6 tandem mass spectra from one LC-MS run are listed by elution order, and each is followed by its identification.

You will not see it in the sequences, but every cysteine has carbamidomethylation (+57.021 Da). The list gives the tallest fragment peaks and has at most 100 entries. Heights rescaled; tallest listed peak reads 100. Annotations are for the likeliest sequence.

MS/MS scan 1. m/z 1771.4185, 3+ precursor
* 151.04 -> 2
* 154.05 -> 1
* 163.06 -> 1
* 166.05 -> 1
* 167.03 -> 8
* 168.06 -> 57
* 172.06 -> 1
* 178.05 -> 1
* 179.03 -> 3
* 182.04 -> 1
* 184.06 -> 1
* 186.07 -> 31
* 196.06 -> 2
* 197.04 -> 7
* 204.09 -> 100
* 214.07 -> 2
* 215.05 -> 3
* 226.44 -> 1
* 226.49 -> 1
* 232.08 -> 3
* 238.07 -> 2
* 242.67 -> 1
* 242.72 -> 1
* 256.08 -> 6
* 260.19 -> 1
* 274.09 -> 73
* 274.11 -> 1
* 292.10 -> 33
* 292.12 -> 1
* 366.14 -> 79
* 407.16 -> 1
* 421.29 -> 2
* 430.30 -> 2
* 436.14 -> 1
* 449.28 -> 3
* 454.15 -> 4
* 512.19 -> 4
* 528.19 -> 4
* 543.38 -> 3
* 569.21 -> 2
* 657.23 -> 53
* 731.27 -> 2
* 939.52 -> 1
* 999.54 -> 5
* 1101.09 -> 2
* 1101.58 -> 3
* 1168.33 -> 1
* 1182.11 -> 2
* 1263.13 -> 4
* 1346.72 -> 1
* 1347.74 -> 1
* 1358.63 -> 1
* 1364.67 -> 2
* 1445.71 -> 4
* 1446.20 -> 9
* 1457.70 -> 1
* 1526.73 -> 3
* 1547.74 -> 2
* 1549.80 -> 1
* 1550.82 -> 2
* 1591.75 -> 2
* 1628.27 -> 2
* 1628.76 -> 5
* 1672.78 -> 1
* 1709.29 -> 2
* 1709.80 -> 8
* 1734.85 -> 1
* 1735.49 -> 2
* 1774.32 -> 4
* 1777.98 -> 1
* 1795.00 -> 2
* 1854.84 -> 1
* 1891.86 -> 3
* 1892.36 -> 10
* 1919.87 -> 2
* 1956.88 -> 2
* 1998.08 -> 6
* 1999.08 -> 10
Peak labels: y2 at 260.19; y4 at 430.30; y5 at 543.38; y12 at 1346.72; b4 at 449.28; a4 at 421.29; ox HexNAc-2H2O at 168.06; ox HexNAc-H2O at 186.07; ox HexNAc at 204.09; ox NeuAc-H2O at 274.09; ox NeuAc at 292.10; ox HexHexNAc at 366.14; ox Hex2HexNAc at 528.19; ox HexHexNAcNeuAc at 657.23; Y1++ at 999.54; Y2++ at 1101.09; Y3++ at 1182.11; Y4++ at 1263.13; Y0 at 1795.00; Y1 at 1998.08; Y2++ isotope at 1101.58; Y1 isotope at 1999.08
Rank 1: VVLHPNYSQVDIGLIK plus an N-glycan near 3517 Da; its composition is open
Estimated confidence: probable, 90%
Next best: n/a

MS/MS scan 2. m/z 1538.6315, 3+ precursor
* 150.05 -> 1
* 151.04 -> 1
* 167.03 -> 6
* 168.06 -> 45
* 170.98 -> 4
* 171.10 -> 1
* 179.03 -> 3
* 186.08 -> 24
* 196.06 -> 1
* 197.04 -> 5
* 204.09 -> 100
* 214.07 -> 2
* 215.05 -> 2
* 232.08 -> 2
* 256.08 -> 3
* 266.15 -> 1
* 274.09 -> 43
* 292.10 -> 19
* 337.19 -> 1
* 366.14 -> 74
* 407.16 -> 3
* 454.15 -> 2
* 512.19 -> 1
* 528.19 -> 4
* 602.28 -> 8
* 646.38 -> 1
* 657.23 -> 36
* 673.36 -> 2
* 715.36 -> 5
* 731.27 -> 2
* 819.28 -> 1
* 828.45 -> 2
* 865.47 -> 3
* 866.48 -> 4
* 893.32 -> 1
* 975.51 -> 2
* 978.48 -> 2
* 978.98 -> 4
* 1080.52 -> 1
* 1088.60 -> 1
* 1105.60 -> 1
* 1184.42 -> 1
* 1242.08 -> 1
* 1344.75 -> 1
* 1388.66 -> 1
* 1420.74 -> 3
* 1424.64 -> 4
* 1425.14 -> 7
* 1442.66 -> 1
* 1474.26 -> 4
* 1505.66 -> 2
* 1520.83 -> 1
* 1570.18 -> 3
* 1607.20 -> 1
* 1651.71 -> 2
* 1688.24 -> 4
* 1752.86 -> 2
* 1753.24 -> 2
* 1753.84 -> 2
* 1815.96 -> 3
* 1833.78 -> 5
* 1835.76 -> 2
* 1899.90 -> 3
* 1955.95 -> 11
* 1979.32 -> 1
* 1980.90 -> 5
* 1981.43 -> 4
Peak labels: y5 at 602.28; y6 at 715.36; y7 at 828.45; y8 at 975.51; y9 at 1088.60; ox HexNAc-2H2O at 168.06; ox HexNAc-H2O at 186.08; ox HexNAc at 204.09; ox NeuAc-H2O at 274.09; ox NeuAc at 292.10; ox HexHexNAc at 366.14; ox Hex2HexNAc at 528.19; ox HexHexNAcNeuAc at 657.23; Y1++ at 978.48; Y4++ at 1242.08; Y0 at 1752.86; Y1 at 1955.95; Y1++ isotope at 978.98
Rank 1: YTGNASALFILPDQDK plus an N-glycan near 2861 Da; its composition is open
Estimated confidence: probable, 90%
Next best: n/a

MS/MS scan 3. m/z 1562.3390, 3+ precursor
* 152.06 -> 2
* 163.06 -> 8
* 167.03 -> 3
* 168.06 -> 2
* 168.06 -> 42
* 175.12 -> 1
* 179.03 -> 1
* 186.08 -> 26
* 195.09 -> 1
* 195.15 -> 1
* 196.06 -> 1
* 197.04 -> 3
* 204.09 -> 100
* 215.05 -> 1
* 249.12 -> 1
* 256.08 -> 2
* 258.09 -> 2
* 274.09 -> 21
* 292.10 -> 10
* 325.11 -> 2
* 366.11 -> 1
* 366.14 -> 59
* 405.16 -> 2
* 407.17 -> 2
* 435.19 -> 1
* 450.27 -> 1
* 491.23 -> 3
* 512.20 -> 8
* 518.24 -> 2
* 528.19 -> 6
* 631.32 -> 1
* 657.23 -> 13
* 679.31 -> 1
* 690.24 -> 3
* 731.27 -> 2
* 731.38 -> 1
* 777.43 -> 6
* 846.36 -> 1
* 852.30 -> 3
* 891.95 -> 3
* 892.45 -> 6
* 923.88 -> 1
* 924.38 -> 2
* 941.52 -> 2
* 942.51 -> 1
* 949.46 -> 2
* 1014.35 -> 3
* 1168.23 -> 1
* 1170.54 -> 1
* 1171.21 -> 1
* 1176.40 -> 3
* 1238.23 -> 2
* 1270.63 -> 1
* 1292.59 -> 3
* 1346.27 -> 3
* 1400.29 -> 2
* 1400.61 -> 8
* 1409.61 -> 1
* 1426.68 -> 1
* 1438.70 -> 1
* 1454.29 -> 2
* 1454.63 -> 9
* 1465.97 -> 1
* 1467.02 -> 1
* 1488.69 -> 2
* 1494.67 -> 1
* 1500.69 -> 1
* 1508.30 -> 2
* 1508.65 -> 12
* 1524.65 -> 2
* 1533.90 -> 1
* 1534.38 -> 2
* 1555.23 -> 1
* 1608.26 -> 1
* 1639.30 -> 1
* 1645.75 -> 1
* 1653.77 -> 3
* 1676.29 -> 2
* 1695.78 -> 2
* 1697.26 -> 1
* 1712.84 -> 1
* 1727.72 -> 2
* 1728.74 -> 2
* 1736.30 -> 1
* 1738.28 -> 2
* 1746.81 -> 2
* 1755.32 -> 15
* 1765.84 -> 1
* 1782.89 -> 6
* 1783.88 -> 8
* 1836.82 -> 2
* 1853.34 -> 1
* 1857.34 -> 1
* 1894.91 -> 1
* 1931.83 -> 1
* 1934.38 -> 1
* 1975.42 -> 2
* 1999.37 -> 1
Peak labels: y6 at 777.43; y15 at 1782.89; y15++ at 891.95; y16++ at 949.46; b2 at 249.12; b4 at 435.19; b6 at 679.31; b13 at 1409.61; b14 at 1524.65; ox HexNAc-2H2O at 168.06; ox HexNAc-H2O at 186.08; ox HexNAc at 204.09; ox HexHexNAc at 366.14; ox Hex2HexNAc at 528.19; Y1+++ at 1170.54; Y2+++ at 1238.23; Y4+++ at 1346.27; Y5+++ at 1400.29; Y0++ at 1653.77; Y1++ at 1755.32; int(PC) at 258.09; int(PCF) at 405.16; int(PCFI) at 518.24; int(PCFII) at 631.32; y15++ isotope at 892.45; Y5+++ isotope at 1400.61; y15 isotope at 1783.88
Rank 1: FTADMLQNCSGLADPNFGFEEGKPCFIIK with an N-glycan of about 1378 Da, composition not settled
Estimated confidence: probable, 90%
Next best: n/a

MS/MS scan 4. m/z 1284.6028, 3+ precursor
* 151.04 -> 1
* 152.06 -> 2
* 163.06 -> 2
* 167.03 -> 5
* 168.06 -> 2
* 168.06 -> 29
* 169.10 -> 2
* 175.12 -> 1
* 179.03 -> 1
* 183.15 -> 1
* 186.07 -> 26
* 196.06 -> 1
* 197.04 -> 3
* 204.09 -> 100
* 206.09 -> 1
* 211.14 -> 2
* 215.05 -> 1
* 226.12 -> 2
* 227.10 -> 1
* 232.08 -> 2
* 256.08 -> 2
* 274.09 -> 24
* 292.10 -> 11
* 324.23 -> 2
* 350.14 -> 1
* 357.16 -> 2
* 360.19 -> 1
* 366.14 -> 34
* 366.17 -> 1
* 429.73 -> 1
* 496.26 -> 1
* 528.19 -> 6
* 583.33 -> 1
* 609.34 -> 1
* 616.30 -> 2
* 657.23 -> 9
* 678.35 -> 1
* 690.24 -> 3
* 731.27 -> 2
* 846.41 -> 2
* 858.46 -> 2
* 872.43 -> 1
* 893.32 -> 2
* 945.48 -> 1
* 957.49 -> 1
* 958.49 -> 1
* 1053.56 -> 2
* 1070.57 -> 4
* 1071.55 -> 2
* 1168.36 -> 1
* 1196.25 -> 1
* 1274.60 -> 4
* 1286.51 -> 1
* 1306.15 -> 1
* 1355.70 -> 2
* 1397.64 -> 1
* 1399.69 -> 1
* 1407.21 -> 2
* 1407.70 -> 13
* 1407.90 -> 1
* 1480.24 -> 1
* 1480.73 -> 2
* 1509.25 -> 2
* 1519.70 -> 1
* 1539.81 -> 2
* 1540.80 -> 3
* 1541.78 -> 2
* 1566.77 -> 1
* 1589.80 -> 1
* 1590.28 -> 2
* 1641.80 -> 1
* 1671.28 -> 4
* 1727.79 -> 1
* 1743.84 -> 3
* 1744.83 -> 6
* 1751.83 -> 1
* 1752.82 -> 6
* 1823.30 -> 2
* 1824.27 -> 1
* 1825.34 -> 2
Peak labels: y8 at 846.41; b9 at 957.49; b10 at 1070.57; b13 at 1355.70; b15 at 1539.81; b5-H2O at 496.26; b6-H2O at 609.34; b10-NH3 at 1053.56; ox HexNAc-2H2O at 168.06; ox HexNAc-H2O at 186.07; ox HexNAc at 204.09; ox HexHexNAc at 366.14; ox Hex2HexNAc at 528.19; Y1++ at 1407.21; Y1+Fuc++ at 1480.24; Y3++ at 1589.80; Y5++ at 1751.83; int(PL-CO) at 183.15; int(PL) at 211.14; int(PQ) at 226.12; int(PMQ) at 357.16; int(PLLMQ) at 583.33; b9 isotope at 958.49
Rank 1: MATPLLMQALPMGALPQGPMQNATK carrying about 1241 Da of N-glycan of unsettled composition
Estimated confidence: probable, 90%
Next best: n/a

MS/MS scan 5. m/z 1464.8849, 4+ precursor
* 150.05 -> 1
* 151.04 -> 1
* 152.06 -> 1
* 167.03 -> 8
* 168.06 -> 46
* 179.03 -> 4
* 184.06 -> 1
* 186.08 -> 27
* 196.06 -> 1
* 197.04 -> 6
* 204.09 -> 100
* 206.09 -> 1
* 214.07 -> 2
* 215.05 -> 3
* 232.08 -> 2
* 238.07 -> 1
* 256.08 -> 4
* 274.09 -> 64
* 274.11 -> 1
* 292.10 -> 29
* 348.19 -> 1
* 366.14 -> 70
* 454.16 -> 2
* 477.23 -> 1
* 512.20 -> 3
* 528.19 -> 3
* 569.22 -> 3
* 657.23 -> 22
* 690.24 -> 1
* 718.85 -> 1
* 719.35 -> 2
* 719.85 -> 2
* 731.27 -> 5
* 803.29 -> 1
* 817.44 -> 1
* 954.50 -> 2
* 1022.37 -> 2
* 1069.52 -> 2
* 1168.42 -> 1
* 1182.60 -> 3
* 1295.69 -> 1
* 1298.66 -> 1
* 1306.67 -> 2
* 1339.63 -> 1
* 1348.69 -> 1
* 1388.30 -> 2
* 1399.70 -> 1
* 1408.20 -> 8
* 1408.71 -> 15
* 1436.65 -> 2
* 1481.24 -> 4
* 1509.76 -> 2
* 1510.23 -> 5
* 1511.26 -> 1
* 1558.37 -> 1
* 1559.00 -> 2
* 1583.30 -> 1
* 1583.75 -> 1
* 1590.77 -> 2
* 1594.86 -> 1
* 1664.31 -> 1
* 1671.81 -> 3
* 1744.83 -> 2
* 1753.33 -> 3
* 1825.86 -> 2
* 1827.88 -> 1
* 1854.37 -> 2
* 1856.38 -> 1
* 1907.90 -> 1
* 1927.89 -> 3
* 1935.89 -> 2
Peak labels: y3 at 348.19; y4 at 477.23; y7 at 817.44; y8 at 954.50; y9 at 1069.52; y10 at 1182.60; y11 at 1295.69; y13 at 1594.86; ox HexNAc-2H2O at 168.06; ox HexNAc-H2O at 186.08; ox HexNAc at 204.09; ox NeuAc-H2O at 274.09; ox NeuAc at 292.10; ox HexHexNAc at 366.14; ox HexHexNAcFuc at 512.20; ox Hex2HexNAc at 528.19; ox HexHexNAcNeuAc at 657.23; Y0++ at 1306.67; Y1++ at 1408.20; Y1+Fuc++ at 1481.24; Y2++ at 1509.76; Y3++ at 1590.77; Y4++ at 1671.81; Y1++ isotope at 1408.71
Rank 1: AFEN[Glycan:HexNAc6Hex8Fuc1NeuAc2]VTDLQWLILDHNLLENSK with an M+1 precursor
Estimated confidence: probable, 90%
Next best: n/a
Calculated mass: 5854.4758 Da
Bonds covered: 8 of 21
Residues the ladder does not order: A1-Q9, W10-L11, N16-L18, N20-K22

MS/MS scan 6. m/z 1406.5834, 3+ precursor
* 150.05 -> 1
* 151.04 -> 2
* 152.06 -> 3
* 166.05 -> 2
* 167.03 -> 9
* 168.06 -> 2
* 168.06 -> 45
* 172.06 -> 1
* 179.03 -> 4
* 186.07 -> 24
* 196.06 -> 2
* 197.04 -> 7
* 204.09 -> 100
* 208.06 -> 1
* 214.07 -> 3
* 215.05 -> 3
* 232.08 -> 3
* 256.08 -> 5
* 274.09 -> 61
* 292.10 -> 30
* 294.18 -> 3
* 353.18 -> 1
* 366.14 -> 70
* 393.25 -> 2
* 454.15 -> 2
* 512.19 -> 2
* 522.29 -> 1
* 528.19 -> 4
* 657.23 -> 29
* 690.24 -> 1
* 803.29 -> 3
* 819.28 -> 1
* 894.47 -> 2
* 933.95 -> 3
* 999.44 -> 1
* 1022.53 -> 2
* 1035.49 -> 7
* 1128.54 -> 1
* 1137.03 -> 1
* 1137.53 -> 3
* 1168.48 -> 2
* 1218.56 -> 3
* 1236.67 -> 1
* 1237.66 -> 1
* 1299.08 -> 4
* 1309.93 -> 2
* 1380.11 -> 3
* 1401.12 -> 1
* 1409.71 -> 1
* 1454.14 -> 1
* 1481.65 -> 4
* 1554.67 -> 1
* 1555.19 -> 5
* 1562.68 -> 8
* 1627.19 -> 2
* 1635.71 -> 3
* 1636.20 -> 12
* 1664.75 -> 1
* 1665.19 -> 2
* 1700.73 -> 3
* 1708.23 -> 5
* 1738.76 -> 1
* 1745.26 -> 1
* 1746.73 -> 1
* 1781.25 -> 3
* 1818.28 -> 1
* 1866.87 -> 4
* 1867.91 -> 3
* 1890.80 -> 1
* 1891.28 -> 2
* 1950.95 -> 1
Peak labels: y2 at 294.18; y3 at 393.25; y4 at 522.29; y7 at 894.47; y8 at 1022.53; y10 at 1236.67; ox HexNAc-2H2O at 168.06; ox HexNAc-H2O at 186.07; ox HexNAc at 204.09; ox NeuAc-H2O at 274.09; ox NeuAc at 292.10; ox HexHexNAc at 366.14; ox HexHexNAcFuc at 512.19; ox Hex2HexNAc at 528.19; ox HexHexNAcNeuAc at 657.23; Y0++ at 933.95; Y1++ at 1035.49; Y2++ at 1137.03; Y4++ at 1299.08; Y5++ at 1380.11; Y0 at 1866.87; Y2++ isotope at 1137.53
Rank 1: LGACN[Glycan:HexNAc4Hex5Fuc1NeuAc2]DTLQQLMEVFK
Estimated confidence: probable, 90%
Next best: n/a
Calculated mass: 4216.7319 Da
Error: -0.8 ppm
Bonds covered: 6 of 15
Residues the ladder does not order: L1-D6, T7-L8, Q10-M12, F15-K16

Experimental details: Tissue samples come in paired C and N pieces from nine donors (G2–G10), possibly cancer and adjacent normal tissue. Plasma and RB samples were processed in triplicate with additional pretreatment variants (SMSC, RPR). Digestion: trypsin. Ions fragmented via HCD.